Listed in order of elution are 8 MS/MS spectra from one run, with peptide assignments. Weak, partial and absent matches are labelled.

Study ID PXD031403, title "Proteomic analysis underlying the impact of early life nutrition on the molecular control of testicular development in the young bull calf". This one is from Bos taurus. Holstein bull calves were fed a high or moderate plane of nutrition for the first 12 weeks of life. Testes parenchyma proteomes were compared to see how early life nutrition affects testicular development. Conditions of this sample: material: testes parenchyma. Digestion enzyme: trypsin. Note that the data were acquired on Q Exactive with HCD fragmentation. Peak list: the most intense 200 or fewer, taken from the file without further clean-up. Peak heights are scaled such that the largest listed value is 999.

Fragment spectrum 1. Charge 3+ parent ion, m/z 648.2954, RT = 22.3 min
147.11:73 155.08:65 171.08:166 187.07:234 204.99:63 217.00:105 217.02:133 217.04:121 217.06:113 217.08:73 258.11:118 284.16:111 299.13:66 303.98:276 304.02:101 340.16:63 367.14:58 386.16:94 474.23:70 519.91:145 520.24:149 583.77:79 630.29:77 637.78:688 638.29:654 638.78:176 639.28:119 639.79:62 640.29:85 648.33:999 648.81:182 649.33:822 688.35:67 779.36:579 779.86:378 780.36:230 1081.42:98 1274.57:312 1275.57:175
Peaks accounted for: none made
Top hit: unidentified

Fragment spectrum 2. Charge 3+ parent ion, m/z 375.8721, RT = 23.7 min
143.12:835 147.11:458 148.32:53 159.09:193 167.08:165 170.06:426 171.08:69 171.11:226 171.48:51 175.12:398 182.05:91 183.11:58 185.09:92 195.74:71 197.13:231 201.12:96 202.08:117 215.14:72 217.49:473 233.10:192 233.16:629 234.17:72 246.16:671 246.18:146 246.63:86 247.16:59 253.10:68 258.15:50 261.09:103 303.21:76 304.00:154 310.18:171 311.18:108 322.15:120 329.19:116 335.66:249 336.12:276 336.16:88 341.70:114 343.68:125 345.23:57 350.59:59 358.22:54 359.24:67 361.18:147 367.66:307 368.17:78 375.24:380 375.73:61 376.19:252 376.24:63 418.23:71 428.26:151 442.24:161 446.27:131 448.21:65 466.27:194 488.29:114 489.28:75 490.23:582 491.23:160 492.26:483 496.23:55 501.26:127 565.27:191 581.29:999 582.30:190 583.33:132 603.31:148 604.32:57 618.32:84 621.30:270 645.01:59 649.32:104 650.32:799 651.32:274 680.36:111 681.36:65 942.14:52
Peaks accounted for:
- 175.12: y1
- 215.14: a2
- 341.70: y6^2+
- 345.23: y3
- 428.26: y4-18
- 442.24: y8^2+
- 446.27: y4
- 583.33: y5
Top hit: ELSNVHTAVR 0.90

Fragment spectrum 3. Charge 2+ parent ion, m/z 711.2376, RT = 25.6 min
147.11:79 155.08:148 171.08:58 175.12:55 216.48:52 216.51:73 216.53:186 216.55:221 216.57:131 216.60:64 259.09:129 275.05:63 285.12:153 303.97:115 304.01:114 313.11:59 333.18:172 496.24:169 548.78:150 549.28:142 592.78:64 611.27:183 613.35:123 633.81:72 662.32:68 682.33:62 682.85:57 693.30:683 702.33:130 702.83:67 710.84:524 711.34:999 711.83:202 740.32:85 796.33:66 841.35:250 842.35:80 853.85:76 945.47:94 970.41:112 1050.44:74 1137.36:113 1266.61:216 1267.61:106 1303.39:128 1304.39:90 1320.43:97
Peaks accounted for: none made
Top hit: no confident match

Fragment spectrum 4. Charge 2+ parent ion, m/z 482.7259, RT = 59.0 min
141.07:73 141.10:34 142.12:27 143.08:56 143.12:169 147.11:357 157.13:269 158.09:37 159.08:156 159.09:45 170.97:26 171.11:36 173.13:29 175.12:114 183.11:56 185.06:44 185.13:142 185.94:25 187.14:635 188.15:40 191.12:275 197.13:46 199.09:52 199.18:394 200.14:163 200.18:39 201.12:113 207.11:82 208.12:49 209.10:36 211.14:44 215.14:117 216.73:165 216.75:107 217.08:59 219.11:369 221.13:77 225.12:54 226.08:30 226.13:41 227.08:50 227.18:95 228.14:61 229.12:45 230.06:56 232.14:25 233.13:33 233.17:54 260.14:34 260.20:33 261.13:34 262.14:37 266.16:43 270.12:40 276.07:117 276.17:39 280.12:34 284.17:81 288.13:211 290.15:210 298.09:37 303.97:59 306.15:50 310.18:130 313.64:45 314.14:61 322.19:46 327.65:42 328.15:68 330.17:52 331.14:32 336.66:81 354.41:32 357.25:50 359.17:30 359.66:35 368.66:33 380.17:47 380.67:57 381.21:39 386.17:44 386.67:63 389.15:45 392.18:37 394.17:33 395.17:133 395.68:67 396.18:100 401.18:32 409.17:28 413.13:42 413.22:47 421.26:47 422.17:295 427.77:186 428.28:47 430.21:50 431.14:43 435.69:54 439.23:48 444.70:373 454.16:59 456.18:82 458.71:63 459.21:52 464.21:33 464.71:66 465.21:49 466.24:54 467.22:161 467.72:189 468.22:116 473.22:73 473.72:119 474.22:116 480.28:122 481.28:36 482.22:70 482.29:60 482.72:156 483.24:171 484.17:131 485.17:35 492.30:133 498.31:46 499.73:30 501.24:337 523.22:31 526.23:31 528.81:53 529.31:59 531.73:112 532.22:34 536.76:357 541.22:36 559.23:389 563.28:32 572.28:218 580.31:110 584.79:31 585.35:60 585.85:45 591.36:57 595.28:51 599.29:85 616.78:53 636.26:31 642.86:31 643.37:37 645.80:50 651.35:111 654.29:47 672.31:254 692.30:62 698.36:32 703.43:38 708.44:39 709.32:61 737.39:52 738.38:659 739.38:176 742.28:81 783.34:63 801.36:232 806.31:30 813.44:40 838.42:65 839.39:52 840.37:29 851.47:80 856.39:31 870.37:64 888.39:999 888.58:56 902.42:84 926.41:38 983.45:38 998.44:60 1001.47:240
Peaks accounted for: none made
Top hit: no reliable match

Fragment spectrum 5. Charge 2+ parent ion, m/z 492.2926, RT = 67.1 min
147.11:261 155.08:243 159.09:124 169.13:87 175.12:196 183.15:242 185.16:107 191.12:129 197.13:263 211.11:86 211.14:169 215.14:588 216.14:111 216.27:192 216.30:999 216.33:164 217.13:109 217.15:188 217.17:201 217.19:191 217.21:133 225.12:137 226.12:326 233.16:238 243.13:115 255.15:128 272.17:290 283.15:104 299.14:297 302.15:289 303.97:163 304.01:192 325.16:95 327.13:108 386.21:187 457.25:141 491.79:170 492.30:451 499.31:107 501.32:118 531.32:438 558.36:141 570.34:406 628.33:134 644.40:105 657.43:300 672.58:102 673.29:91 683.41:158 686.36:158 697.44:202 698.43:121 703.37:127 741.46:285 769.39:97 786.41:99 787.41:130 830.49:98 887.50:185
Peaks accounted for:
- 147.11: y1
- 215.14: a2
- 216.14: a2 isotope
- 225.12: b2-18
- 243.13: b2
- 531.32: y5
- 644.40: y6
- 741.46: y7
Top hit: EIPLPSLSK 0.70; or none of these 0.30

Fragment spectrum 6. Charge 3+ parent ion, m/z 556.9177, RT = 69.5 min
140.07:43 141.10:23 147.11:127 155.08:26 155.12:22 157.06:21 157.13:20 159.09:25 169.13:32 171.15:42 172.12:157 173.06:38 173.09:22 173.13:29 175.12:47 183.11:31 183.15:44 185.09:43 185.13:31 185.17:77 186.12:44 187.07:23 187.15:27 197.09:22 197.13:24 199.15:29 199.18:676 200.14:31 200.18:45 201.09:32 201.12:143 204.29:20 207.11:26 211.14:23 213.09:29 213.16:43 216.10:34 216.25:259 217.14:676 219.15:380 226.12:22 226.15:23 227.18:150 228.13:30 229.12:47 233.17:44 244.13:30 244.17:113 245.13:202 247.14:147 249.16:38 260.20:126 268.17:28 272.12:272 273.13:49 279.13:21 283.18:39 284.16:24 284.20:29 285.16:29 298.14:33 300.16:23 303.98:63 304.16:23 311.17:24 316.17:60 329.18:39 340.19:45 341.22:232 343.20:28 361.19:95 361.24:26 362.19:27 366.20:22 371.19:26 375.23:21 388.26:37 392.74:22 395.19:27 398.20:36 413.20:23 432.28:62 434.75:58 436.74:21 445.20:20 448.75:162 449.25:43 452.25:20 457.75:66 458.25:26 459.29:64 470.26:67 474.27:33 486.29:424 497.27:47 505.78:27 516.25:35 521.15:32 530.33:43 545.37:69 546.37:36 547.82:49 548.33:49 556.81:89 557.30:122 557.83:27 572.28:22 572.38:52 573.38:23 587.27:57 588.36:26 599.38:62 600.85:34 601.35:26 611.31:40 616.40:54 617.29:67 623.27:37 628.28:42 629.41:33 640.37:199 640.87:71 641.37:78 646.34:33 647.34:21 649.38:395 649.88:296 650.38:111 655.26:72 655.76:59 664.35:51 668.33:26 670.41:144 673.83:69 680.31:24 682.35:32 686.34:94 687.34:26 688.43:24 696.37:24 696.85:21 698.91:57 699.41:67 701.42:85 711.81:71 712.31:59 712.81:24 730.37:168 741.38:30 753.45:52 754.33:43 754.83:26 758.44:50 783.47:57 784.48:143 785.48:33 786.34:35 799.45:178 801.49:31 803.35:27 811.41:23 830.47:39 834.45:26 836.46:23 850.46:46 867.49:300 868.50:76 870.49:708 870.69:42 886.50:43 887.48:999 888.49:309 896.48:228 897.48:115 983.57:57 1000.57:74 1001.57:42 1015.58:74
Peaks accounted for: none made
Top hit: no confident match
Seems to contain ions of: LIGEELAQLK, 2+, precursor 557.33. Ions: y1 147.11, b2 227.18, y2 260.20, b3 284.20, y3 388.26, y4 459.29, y5 572.38, y6 701.42, y8 887.48, y9 1000.57

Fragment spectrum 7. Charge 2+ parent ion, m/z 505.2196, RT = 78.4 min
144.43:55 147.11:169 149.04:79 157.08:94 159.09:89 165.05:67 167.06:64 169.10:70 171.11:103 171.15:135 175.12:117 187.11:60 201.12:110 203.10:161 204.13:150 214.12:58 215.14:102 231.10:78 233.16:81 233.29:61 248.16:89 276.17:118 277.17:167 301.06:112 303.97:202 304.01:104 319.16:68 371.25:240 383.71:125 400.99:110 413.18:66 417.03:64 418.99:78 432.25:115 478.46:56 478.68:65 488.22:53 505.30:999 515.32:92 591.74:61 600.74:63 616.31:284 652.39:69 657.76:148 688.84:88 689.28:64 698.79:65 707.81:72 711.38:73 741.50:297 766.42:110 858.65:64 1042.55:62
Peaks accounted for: none made
Top hit: not identified

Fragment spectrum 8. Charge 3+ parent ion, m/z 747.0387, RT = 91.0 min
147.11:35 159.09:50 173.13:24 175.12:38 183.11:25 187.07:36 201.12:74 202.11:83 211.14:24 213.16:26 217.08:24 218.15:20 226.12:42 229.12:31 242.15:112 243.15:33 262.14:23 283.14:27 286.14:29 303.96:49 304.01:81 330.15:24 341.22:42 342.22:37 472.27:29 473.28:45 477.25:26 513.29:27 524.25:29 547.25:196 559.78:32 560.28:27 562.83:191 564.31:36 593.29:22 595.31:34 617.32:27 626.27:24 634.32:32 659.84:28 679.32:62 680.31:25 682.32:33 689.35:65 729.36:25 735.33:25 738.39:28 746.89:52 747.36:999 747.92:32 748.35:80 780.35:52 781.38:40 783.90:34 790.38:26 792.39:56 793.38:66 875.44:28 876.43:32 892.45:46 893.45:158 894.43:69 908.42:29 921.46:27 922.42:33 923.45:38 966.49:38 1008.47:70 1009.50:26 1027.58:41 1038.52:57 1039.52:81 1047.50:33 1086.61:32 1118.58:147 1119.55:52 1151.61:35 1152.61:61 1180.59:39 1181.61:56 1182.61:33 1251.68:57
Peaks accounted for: none made
Top hit: unassigned